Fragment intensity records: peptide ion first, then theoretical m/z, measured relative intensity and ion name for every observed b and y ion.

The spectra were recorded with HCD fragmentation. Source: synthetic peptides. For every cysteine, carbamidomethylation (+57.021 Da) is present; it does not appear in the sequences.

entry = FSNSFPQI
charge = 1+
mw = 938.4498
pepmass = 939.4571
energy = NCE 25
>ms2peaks
235.108   8 <b2>
260.160   25 <y2>
349.151   18 <b3>
357.213   999 <y3>
436.183   42 <b4>
504.282   66 <y4>
583.251   53 <b5>
591.314   7 <y5>
680.304   9 <b6>
705.357   6 <y6>
808.362   20 <b7>

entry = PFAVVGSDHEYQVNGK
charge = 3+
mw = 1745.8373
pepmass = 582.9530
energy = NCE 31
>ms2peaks
147.113   164 <y1>
204.134   277 <y2>
245.128   717 <b2>
273.156   41 <y5^2+>
316.166   551 <b3>
318.177   433 <y3>
415.234   234 <b4>
417.246   156 <y4>
455.725   87 <b9^2+>
487.738   137 <y8^2+>
514.302   56 <b5>
520.246   90 <b10^2+>
545.304   57 <y5>
588.768   67 <y10^2+>
601.777   21 <b11^2+>
617.278   439 <y11^2+>
665.807   63 <b12^2+>
666.813   719 <y12^2+>
708.367   226 <y6>
716.347   441 <y13^2+>
751.865   999 <y14^2+>
773.383   54 <b8>
825.400   594 <y15^2+>
837.410   140 <y7>
974.469   62 <y8>
1089.496   40 <y9>
1176.528   38 <y10>
1233.549   180 <y11>
1332.618   115 <y12>

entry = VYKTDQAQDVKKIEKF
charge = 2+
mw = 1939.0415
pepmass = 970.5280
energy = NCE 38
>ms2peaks
263.139   359 <b2>
294.181   999 <y2>
391.234   173 <b3>
423.224   342 <y3>
492.282   440 <b4>
536.308   313 <y4>
607.309   433 <b5>
664.403   610 <y5>
702.878   122 <b12^2+>
792.498   372 <y6>
891.566   206 <y7>
1006.593   119 <y8>
1049.490   393 <b9>
1148.558   147 <b10>
1205.689   248 <y10>
1333.747   107 <y11>
1549.822   241 <y13>

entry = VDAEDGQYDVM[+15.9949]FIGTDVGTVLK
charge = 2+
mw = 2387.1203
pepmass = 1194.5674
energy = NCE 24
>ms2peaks
147.113   45 <y1>
215.103   28 <b2>
260.197   137 <y2>
286.140   53 <b3>
359.265   77 <y3>
415.182   61 <b4>
460.313   53 <y4>
517.334   251 <y5>
530.209   107 <b5>
587.231   34 <b6>
616.403   135 <y6>
715.289   213 <b7>
731.430   118 <y7>
832.477   87 <y8>
837.426   14 <y15^2+>
878.353   182 <b8>
889.499   999 <y9>
929.966   55 <y17^2+>
987.480   22 <y18^2+>
993.380   158 <b9>
1002.583   228 <y10>
1052.001   31 <y19^2+>
1087.520   68 <y20^2+>
1092.448   140 <b10>
1145.033   15 <y21^2+>
1149.651   306 <y11>
1239.483   106 <b11>
1296.687   320 <y12>
1386.552   72 <b12>
1395.755   110 <y13>
1499.636   179 <b13>
1510.782   262 <y14>
1556.657   18 <b14>
1657.705   13 <b15>
1673.845   225 <y15>
1772.732   14 <b16>
1801.904   14 <y16>
1858.926   28 <y17>
1871.800   13 <b17>
1973.953   21 <y18>

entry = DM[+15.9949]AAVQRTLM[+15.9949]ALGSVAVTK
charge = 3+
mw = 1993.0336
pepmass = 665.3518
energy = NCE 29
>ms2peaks
147.113   450 <y1>
248.160   149 <y2>
263.070   537 <b2>
334.107   365 <b3>
405.144   184 <b4>
418.266   143 <y4>
445.213   86 <b8^2+>
501.755   79 <b9^2+>
504.212   77 <b5>
575.273   228 <b10^2+>
610.792   198 <b11^2+>
661.388   483 <y7>
681.892   197 <y13^2+>
745.922   430 <y14^2+>
795.456   604 <y15^2+>
830.974   603 <y16^2+>
845.509   166 <y9>
866.493   999 <y17^2+>
992.544   103 <y10>

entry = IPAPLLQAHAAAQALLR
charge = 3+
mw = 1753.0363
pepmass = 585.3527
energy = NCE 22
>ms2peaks
175.119   26 <y1>
211.144   272 <b2>
282.181   236 <b3>
407.251   27 <y8^2+>
471.282   105 <b9^2+>
475.780   29 <y9^2+>
506.801   122 <b10^2+>
542.319   63 <b11^2+>
575.328   26 <y11^2+>
577.838   48 <b12^2+>
600.383   24 <y5>
631.870   27 <y12^2+>
671.420   56 <y6>
688.412   49 <y13^2+>
736.938   999 <y14^2+>
742.457   70 <y7>
772.457   776 <y15^2+>
813.494   62 <y8>
820.983   566 <y16^2+>

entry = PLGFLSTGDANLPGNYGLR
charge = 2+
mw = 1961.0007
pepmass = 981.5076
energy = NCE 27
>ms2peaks
175.119   77 <y1>
211.144   124 <b2>
268.166   214 <b3>
288.203   13 <y2>
345.224   90 <y3>
415.234   362 <b4>
502.270   24 <y9^2+>
508.288   63 <y4>
528.318   273 <b5>
615.350   104 <b6>
622.331   26 <y5>
679.352   55 <y6>
716.398   35 <b7>
774.394   21 <y15^2+>
776.405   999 <y7>
876.439   35 <y17^2+>
888.446   112 <b9>
889.489   186 <y8>
959.483   59 <b10>
1003.532   160 <y9>
1073.526   60 <b11>
1074.569   236 <y10>
1186.610   145 <b12>
1189.596   82 <y11>
1246.617   259 <y12>
1347.665   231 <y13>
1434.697   421 <y14>
1547.781   155 <y15>
1694.850   26 <y16>
1751.871   49 <y17>

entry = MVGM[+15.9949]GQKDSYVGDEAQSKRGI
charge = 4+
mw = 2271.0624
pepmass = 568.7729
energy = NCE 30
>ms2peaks
231.116   152 <b2>
288.138   35 <b3>
345.224   21 <y3>
380.227   100 <y7^2+>
435.173   20 <b4>
444.749   109 <y8^2+>
502.262   40 <y9^2+>
530.773   306 <y10^2+>
551.613   39 <y15^3+>
560.352   90 <y5>
580.307   159 <y11^2+>
613.306   105 <y17^3+>
661.839   45 <y12^2+>
662.318   75 <y18^3+>
681.325   999 <y19^3+>
688.410   82 <y6>
705.355   71 <y13^2+>
714.348   414 <y20^3+>
759.447   73 <y7>
762.868   55 <y14^2+>
826.916   51 <y15^2+>
888.490   32 <y8>
919.456   63 <y17^2+>
1060.538   80 <y10>

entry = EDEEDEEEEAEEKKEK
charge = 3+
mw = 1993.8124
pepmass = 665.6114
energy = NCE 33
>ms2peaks
147.113   366 <y1>
245.077   604 <b2>
276.155   259 <y2>
560.280   286 <y9^2+>
624.801   400 <y10^2+>
661.388   254 <y5>
689.323   642 <y11^2+>
746.836   999 <y12^2+>
811.357   536 <y13^2+>
861.468   337 <y7>
875.879   428 <y14^2+>
933.392   355 <y15^2+>
990.510   269 <y8>

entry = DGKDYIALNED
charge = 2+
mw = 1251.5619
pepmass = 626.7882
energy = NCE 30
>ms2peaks
134.045   609 <y1>
263.087   238 <y2>
301.151   187 <b3>
377.130   491 <y3>
416.178   302 <b4>
560.269   150 <b10^2+>
561.251   125 <y5>
579.241   215 <b5>
692.325   695 <b6>
763.362   999 <b7>
876.446   583 <b8>
990.489   159 <b9>

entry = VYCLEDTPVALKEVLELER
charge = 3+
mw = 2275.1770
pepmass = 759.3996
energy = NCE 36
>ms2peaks
175.119   384 <y1>
263.139   495 <b2>
304.162   85 <y2>
417.246   308 <y3>
423.170   410 <b3>
508.293   79 <y8^2+>
546.288   221 <y4>
564.835   43 <y9^2+>
600.353   161 <y10^2+>
649.888   66 <y11^2+>
659.372   406 <y5>
698.414   735 <y12^2+>
748.938   298 <y13^2+>
758.441   516 <y6>
806.451   157 <y14^2+>
870.973   283 <y15^2+>
887.483   999 <y7>
927.515   190 <y16^2+>
1007.530   103 <y17^2+>
1015.578   918 <y8>
1089.062   18 <y18^2+>
1128.662   670 <y9>
1199.699   797 <y10>
1298.768   224 <y11>
1395.821   954 <y12>
1496.868   100 <y13>
1611.895   112 <y14>

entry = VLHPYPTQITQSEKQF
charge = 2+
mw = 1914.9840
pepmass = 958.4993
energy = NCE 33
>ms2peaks
166.086   29 <y1>
294.145   81 <y2>
350.219   999 <b3>
422.240   125 <y3>
447.271   34 <b4>
551.282   23 <y4>
575.816   22 <b10^2+>
610.335   111 <b5>
638.314   37 <y5>
766.373   33 <y6>
783.894   32 <y13^2+>
852.423   44 <y14^2+>
867.421   94 <y7>
875.960   37 <b15^2+>
936.494   92 <b8>
980.505   36 <y8>
1049.578   88 <b9>
1150.625   29 <b10>
1278.684   37 <b11>
1306.664   135 <y11>
1469.727   31 <y12>
1494.759   52 <b13>
1566.780   150 <y13>
1622.854   25 <b14>

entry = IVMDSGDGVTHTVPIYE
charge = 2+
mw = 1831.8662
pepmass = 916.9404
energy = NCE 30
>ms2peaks
148.060   147 <y1>
213.160   599 <b2>
311.124   999 <y2>
459.227   35 <b4>
521.261   578 <y4>
775.329   50 <b8>
858.436   43 <y7>
959.483   43 <y8>
1112.504   42 <b11>
1115.573   39 <y10>
1213.552   157 <b12>
1312.620   227 <b13>
1374.654   45 <y13>
1489.681   70 <y14>
1522.757   77 <b15>
1620.721   49 <y15>

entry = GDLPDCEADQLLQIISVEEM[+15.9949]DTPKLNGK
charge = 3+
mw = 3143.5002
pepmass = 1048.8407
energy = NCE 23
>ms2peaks
147.113   94 <y1>
204.134   193 <y2>
286.140   608 <b3>
639.306   213 <y11^2+>
656.409   186 <y6>
658.250   150 <b6>
732.356   399 <y13^2+>
757.457   175 <y7>
787.293   228 <b7>
788.898   368 <y14^2+>
845.440   231 <y15^2+>
909.469   329 <y16^2+>
966.011   242 <y17^2+>
1022.553   423 <y18^2+>
1086.583   417 <y19^2+>
1144.096   515 <y20^2+>
1179.615   999 <y21^2+>
1244.136   465 <y22^2+>
1277.604   311 <y11>
1324.151   350 <y23^2+>
1381.665   304 <y24^2+>